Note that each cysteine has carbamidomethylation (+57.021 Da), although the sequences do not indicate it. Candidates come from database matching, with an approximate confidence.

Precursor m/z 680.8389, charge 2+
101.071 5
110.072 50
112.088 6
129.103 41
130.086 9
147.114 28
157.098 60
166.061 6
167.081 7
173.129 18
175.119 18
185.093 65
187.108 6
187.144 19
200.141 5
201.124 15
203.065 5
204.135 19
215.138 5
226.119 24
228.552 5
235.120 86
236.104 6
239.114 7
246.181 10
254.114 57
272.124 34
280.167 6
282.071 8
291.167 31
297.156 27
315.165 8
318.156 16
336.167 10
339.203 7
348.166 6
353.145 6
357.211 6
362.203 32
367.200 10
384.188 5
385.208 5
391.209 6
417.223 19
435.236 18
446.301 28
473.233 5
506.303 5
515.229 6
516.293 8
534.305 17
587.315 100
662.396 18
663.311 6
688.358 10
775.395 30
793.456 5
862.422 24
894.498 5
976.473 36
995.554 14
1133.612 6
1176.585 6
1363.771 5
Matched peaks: [(147.114, "y1 +K"), (204.135, "y2 +G"), (291.167, "y3 +S"), (362.203, "y4 +A"), (587.315, "y6 +PQ"), (688.358, "y7 +T"), (775.395, "y8 +S"), (862.422, "y9 +S"), (976.473, "y10 +N"), (1176.585, "y12 +SL"), (185.093, "b2 +SP"), (272.124, "b3 +S"), (385.208, "b4 +L"), (129.103, "y1-H2O"), (130.086, "y1-NH3"), (187.108, "y2-NH3"), (473.233, "y5-NH3"), (336.167, "y7-NH3^2"), (167.081, "b2-H2O"), (254.114, "b3-H2O"), (367.200, "b4-H2O"), (157.098, "a2"), (357.211, "a4"), (173.129, "int(SL-CO)"), (201.124, "int(SL)"), (226.119, "int(PQ)"), (297.156, "int(PQA)"), (315.165, "int(SLN)"), (384.188, "int(PQAS)"), (101.071, "Q immonium")]
Candidate sequences: {"SPSLNSSTPQASGK": 0.99}
PTMs: none
Formula: C55H93N17O23
Matched intensity: 62%
Backbone bonds with an ion: 11 of 13
Protein match: choline-phosphate cytidylyltransferase (NCU03880, Q7RXH0)
Location: 2-15
Precursor neutral mass: 1359.663 Da
Stretches of unproven order: S1-P2, P9-Q10

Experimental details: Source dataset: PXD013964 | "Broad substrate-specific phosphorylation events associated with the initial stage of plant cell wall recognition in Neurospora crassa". This sample is of Neurospora crassa origin. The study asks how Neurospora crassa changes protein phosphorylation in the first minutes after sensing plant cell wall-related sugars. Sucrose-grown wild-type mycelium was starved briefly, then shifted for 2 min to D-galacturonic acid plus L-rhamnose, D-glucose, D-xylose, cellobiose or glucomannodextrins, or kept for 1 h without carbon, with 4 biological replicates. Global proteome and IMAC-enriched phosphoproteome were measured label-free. The peptides result from digestion with trypsin. Instrument used: Q Exactive.